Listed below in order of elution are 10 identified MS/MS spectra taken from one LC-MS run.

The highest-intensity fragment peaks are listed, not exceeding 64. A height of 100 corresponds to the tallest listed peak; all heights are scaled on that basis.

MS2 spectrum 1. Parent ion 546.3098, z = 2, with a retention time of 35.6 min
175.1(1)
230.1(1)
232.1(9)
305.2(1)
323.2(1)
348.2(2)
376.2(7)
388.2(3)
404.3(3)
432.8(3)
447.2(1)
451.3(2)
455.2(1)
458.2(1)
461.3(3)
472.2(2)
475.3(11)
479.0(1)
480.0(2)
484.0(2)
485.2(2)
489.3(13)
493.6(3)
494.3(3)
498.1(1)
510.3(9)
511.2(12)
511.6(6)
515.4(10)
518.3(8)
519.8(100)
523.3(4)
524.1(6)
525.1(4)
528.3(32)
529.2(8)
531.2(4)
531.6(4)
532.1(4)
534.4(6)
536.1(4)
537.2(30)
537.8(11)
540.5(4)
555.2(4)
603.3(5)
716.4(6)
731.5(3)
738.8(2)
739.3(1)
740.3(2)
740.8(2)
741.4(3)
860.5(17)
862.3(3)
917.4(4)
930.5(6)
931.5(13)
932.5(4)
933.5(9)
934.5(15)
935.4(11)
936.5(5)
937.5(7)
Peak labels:
y1 +R: 175.1
y2 +G: 232.1
y7: 716.4
b1 +(tmtpro)-A: 376.2
b5: 731.5
b6 +E: 860.5
b7 +G: 917.4
y4-NH3: 472.2
b3-H2O: 528.3
a1: 348.2
a2: 461.3
a3: 518.3
y4 or b2: 489.3
parent-H2O²⁺: 537.2
Putative peptide: (tmtpro)-AIGGQEGR
Estimated confidence: 99%
Alternatives: none
Mods: a TMTpro tag on the N-terminus
Molecular formula: C39[13C]7H79N13[15N]2O15
Explained intensity: 29%
Bonds covered: 4 of 7
Taxon: Streptomyces formicae
Measured neutral mass: 1090.605 Da

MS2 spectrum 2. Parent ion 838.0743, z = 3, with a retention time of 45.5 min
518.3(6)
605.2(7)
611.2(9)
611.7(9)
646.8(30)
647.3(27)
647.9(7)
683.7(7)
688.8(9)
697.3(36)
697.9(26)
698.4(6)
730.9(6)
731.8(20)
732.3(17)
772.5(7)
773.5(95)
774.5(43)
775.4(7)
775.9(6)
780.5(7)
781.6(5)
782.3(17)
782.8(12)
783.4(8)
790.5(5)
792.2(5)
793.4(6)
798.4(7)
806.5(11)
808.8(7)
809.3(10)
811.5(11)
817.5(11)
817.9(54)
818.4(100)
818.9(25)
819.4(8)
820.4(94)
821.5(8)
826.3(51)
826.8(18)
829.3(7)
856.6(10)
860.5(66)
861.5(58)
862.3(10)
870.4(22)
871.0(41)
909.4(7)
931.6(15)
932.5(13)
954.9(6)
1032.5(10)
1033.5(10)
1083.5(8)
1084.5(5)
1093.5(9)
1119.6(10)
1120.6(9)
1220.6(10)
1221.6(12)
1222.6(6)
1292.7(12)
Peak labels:
y4: 518.3
y7 +PAS: 773.5
y8 +S: 860.5
y9 +A: 931.6
y10 +T: 1032.5
y11 +S: 1119.6
y12 +T: 1220.6
b5: 780.5
b8 +QGQ: 1093.5
b9 +Q: 1221.6
b10 +A: 1292.7
b11²⁺ +T: 697.3
b15²⁺: 870.4
b12-H2O²⁺: 731.8
b14-H2O²⁺: 817.9
y13²⁺ or b10²⁺: 646.8
b9 iso1: 1222.6
Putative peptide: (tmtpro)-SSADDQGQQATSTASPASTELR
Estimated confidence: 99%
Alternatives: none
Mods: a TMTpro tag on the N-terminus
Molecular formula: C94[13C]7H167N29[15N]2O43
Explained intensity: 35%
Bonds covered: 10 of 21
Taxon: Streptomyces formicae
Measured neutral mass: 2511.201 Da

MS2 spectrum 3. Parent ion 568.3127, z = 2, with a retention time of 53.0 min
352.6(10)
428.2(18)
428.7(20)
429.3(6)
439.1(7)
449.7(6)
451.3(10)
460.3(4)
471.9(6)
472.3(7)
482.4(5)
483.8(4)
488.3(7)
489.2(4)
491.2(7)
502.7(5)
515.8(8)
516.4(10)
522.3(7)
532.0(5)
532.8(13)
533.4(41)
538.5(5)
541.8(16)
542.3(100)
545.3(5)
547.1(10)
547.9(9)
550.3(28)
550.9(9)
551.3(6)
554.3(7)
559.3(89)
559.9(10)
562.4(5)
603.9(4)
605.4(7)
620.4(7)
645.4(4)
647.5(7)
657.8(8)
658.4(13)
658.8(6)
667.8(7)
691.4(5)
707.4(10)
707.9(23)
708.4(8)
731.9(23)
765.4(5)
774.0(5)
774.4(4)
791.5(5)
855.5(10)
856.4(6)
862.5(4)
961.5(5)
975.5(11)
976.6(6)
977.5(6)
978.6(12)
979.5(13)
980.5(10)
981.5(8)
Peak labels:
y5: 516.4
y6 +E: 645.4
b1 +(tmtpro)-W: 491.2
b2 +E: 620.4
b3 +A: 691.4
b5 +GN: 862.5
b6 +V: 961.5
y4-NH3: 428.2
parent-H2O²⁺: 559.3
Putative peptide: (tmtpro)-WEAGNVR
Estimated confidence: 99%
Alternatives: none
Mods: a TMTpro tag on the N-terminus
Molecular formula: C44[13C]7H79N13[15N]2O14
Explained intensity: 20%
Bonds covered: 5 of 6
Measured neutral mass: 1134.611 Da

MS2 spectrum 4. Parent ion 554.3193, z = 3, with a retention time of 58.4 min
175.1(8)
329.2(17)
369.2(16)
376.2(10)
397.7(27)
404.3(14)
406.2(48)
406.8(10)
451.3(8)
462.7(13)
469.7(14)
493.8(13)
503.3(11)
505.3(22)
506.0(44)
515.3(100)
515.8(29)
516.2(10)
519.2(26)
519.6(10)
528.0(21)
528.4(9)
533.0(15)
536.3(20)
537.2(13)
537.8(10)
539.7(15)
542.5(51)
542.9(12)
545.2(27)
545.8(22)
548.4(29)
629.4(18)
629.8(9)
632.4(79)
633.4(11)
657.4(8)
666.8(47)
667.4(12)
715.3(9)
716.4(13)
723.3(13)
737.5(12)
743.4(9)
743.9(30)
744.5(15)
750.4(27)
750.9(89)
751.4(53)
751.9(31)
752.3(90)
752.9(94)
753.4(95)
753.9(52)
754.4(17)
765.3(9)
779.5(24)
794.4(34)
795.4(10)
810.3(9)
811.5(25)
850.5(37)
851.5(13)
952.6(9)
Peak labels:
y1 +R: 175.1
y3 +PG: 329.2
y7: 811.5
y7²⁺: 406.2
y9²⁺ +FA: 515.3
y11²⁺ +VE: 629.4
b1 +(tmtpro)-V: 404.3
b2 +V: 503.3
b3 +E: 632.4
b4 +F: 779.5
b5 +A: 850.5
b9²⁺: 666.8
b10²⁺ +P: 715.3
b11²⁺ +G: 743.9
a1: 376.2
parent-H2O³⁺: 548.4
b3 iso1: 633.4
b5 iso1: 851.5
Putative peptide: (tmtpro)-VVEFAPQTRPGR
Estimated confidence: 99%
Alternatives: none
Mods: a TMTpro tag on the N-terminus
Molecular formula: C68[13C]7H122N20[15N]2O20
Explained intensity: 31%
Bonds covered: 8 of 11
Taxon: Streptomyces formicae
Measured neutral mass: 1659.936 Da

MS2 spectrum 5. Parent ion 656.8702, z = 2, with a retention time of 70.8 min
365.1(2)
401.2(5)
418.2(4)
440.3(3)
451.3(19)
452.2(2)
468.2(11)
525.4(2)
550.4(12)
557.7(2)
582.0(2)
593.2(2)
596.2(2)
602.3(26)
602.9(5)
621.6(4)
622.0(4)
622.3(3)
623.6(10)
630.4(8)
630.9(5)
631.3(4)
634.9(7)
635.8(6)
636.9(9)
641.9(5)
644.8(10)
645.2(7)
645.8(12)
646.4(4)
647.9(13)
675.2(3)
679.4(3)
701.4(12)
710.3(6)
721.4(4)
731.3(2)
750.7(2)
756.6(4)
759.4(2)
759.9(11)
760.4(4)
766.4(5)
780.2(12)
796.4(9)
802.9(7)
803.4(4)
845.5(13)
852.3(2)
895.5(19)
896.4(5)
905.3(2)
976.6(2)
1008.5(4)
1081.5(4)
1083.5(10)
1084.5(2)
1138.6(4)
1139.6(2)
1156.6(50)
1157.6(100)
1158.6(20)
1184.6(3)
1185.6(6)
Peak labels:
y3 +WGR: 418.2
y5 +LV: 630.4
y8 +GGT: 845.5
b1 +(tmtpro)-Y: 468.2
b5: 796.4
b6 +V: 895.5
b7 +W: 1081.5
b8 +G: 1138.6
y3-NH3: 401.2
a1: 440.3
parent-H2O²⁺: 647.9
b6 iso1: 896.4
b8 iso1: 1139.6
Putative peptide: (tmtpro)-YGGTLVWGR
Estimated confidence: 90%
Alternatives: none
Mods: a TMTpro tag on the N-terminus
Molecular formula: C55[13C]7H94N14[15N]2O15
Explained intensity: 18%
Bonds covered: 6 of 8
Taxon: Streptomyces formicae
Measured neutral mass: 1311.726 Da

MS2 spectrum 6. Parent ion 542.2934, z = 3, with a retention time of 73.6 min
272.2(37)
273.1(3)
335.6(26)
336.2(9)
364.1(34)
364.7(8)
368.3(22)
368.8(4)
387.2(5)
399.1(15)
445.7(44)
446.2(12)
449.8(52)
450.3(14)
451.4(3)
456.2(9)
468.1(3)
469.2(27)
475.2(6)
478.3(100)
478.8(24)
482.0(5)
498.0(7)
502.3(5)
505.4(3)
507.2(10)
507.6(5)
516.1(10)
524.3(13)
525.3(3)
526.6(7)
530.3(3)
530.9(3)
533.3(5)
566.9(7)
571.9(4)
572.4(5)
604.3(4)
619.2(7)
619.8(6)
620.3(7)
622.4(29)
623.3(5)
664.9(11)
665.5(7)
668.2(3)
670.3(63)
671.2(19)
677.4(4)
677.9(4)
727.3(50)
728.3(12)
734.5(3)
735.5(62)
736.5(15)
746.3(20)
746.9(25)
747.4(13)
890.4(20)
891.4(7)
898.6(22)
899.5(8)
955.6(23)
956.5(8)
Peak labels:
y2 +PR: 272.2
y3 +D: 387.2
y4 +E: 516.1
y6 +PG: 670.3
y6²⁺: 335.6
y7 +G: 727.3
y7²⁺: 364.1
y8 +Y: 890.4
y8²⁺: 445.7
y9²⁺ +I: 502.3
b3 +(tmtpro)-AFV: 622.4
b4 +I: 735.5
b5 +Y: 898.6
b5²⁺: 449.8
b6 +G: 955.6
b6²⁺: 478.3
b10²⁺: 677.4
b3 iso1: 623.3
y6 iso1: 671.2
y7 iso1: 728.3
b4 iso1: 736.5
y8 iso1: 891.4
b5 iso1: 899.5
b6 iso1: 956.5
Putative peptide: (tmtpro)-AFVIYGPGEDPR
Estimated confidence: 99%
Alternatives: none
Mods: a TMTpro tag on the N-terminus
Molecular formula: C69[13C]7H114N16[15N]2O21
Explained intensity: 65%
Bonds covered: 7 of 11
Taxon: Streptomyces formicae
Measured neutral mass: 1623.858 Da

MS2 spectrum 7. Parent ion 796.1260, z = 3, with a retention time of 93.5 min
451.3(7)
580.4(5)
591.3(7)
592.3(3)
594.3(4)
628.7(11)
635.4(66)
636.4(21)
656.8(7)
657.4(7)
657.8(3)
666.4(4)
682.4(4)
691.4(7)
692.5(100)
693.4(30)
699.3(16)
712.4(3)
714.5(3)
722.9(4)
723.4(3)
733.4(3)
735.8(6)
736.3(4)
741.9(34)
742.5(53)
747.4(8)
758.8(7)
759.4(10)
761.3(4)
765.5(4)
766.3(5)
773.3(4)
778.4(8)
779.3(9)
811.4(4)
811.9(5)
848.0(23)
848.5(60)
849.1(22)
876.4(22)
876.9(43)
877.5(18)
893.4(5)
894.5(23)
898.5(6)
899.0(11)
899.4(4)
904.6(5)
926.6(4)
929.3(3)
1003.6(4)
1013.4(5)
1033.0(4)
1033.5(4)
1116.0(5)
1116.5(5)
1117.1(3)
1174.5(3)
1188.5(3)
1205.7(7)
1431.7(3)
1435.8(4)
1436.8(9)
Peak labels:
y1 +K(tmtpro): 451.3
y3 +PS: 635.4
y6 +IVG: 904.6
y7 +V: 1003.6
y13: 1431.7
b10²⁺: 628.7
b13²⁺ +GAV: 741.9
b15²⁺ +IV: 848.0
b16²⁺ +G: 876.9
y4 or b12²⁺: 692.5
y3 iso1: 636.4
Putative peptide: (tmtpro)-ATAFLFGDGAGAVIVGPSK(tmtpro)
Estimated confidence: 90%
Alternatives: none
Mods: a TMTpro tag on the N-terminus and a TMTpro tag on K19
Molecular formula: C98[13C]14H178N22[15N]4O30
Explained intensity: 40%
Bonds covered: 7 of 18
Taxon: Streptomyces formicae
Measured neutral mass: 2385.356 Da

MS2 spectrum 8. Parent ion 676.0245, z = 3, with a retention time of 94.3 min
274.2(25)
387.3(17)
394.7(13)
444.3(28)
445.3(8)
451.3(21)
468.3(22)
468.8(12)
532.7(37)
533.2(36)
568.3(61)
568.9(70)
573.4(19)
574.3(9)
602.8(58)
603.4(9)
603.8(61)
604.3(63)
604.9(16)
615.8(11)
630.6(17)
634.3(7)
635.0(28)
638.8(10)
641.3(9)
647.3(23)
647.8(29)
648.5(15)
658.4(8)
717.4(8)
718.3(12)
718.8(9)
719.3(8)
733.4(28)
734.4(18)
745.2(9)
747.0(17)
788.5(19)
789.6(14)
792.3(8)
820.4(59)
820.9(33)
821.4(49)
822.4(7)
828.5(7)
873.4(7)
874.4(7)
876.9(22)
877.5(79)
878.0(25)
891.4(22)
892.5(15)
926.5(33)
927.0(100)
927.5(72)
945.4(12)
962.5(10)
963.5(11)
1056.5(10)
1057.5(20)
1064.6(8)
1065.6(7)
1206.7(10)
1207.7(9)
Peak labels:
y2 +VR: 274.2
y3 +L: 387.3
y4 +G: 444.3
y5 +E: 573.4
y6 +C(cam): 733.4
y7 +S: 820.4
y8 +A: 891.4
y9 +A: 962.5
b4: 717.4
b5 +A: 788.5
b7 +FE: 1064.6
b8²⁺ +A: 568.3
b9 +A: 1206.7
b9²⁺: 604.3
b10²⁺ +S: 647.8
b13²⁺ +C(cam)EG: 820.9
b14²⁺ +L: 876.9
b15²⁺ +V: 927.0
y8-H2O: 873.4
y8-NH3: 874.4
y9-NH3: 945.4
y4 iso1: 445.3
y5 iso1: 574.3
y8 iso1: 892.5
b9 iso1: 1207.7
Putative peptide: (tmtpro)-LAVEAFEAASC(cam)EGLVR
Estimated confidence: 90%
Alternatives: none
Mods: a TMTpro tag on the N-terminus and carbamidomethylation on C11
Molecular formula: C82[13C]7H145N21[15N]2O28S
Explained intensity: 41%
Bonds covered: 11 of 15
Taxon: Streptomyces formicae
Measured neutral mass: 2025.052 Da

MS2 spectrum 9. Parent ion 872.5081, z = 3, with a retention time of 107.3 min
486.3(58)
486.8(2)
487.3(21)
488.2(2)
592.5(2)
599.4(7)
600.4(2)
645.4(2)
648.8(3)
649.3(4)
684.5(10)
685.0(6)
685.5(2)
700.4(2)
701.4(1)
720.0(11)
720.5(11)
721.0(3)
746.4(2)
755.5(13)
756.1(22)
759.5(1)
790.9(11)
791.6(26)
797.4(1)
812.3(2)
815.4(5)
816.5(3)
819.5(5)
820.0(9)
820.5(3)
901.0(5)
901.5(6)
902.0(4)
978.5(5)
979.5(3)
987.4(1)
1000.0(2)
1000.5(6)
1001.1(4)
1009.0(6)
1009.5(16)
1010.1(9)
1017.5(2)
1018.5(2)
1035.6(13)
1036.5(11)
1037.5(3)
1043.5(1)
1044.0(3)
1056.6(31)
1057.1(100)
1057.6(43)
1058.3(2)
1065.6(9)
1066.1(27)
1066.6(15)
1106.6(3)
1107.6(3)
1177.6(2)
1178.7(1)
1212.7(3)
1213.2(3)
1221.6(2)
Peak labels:
y4: 486.3
y5 +L: 599.4
y7 +DT: 815.4
y8 +Y: 978.5
y9 +G: 1035.6
y10 +A: 1106.6
y11 +A: 1177.6
b4: 645.4
b12²⁺: 684.5
b13²⁺ +A: 720.0
b14²⁺ +A: 755.5
b15²⁺ +A: 790.9
b16²⁺ +G: 820.0
b19²⁺ +YDT: 1009.5
b20²⁺ +L: 1066.1
y9-H2O: 1017.5
b20-H2O²⁺: 1057.1
y5 iso1: 600.4
y7 iso1: 816.5
y8 iso1: 979.5
y9 iso1: 1036.5
y11 iso1: 1178.7
Putative peptide: (tmtpro)-GALVTPAVLGLAAAAGYDTLPTLR
Estimated confidence: 90%
Alternatives: none
Mods: a TMTpro tag on the N-terminus
Molecular formula: C113[13C]7H200N28[15N]2O34
Explained intensity: 53%
Bonds covered: 9 of 23
Taxon: Streptomyces formicae
Measured neutral mass: 2614.502 Da

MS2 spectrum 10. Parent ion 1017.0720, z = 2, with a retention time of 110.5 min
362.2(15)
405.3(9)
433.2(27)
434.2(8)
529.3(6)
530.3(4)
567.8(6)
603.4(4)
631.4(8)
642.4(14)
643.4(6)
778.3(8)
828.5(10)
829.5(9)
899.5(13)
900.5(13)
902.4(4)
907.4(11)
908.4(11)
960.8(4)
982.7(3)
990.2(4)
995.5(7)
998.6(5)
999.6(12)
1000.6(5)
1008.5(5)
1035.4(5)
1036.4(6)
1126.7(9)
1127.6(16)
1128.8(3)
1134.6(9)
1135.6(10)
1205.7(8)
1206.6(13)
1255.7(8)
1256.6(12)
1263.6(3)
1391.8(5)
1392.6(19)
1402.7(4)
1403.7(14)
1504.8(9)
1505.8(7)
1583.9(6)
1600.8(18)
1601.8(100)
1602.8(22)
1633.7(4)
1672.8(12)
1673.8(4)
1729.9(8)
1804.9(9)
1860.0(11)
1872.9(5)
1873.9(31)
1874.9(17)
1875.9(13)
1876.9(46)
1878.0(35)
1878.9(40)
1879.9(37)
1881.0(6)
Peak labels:
y5: 529.3
y6 +I: 642.4
y8 +GE: 828.5
y9 +A: 899.5
y10 +V: 998.6
y11 +Q: 1126.7
y12 +E: 1255.7
y13 +F: 1402.7
y15 +PT: 1600.8
b1 +(tmtpro)-G: 362.2
b2 +A: 433.2
b3 +P: 530.3
b4 +T: 631.4
b5 +F: 778.3
b6 +E: 907.4
b7 +Q: 1035.4
b8 +V: 1134.6
b9 +A: 1205.7
b11 +GE: 1391.8
b12 +I: 1504.8
y15-NH3: 1583.9
a2: 405.3
a4: 603.4
b2 iso1: 434.2
y6 iso1: 643.4
b12 iso1: 1505.8
Putative peptide: (tmtpro)-GAPTFEQVAGEIGALLR
Estimated confidence: 99%
Alternatives: none
Mods: a TMTpro tag on the N-terminus
Molecular formula: C85[13C]7H150N22[15N]2O27
Explained intensity: 29%
Bonds covered: 11 of 16
Taxon: Streptomyces formicae
Measured neutral mass: 2032.129 Da

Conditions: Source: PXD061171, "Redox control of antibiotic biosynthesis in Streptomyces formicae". The analysed material came from Streptomyces formicae. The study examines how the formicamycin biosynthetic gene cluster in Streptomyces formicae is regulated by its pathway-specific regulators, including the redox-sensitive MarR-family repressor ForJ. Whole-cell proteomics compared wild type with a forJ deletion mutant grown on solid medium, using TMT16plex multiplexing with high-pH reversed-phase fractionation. Conditions of this sample: material: whole-cell biomass; medium: SFM agar; time: 5 days growth. The proteins had been digested by trypsin. Spectra were acquired by CID fragmentation; the instrument was Orbitrap Eclipse. MS2 resolution: low (0.5 m/z tolerance).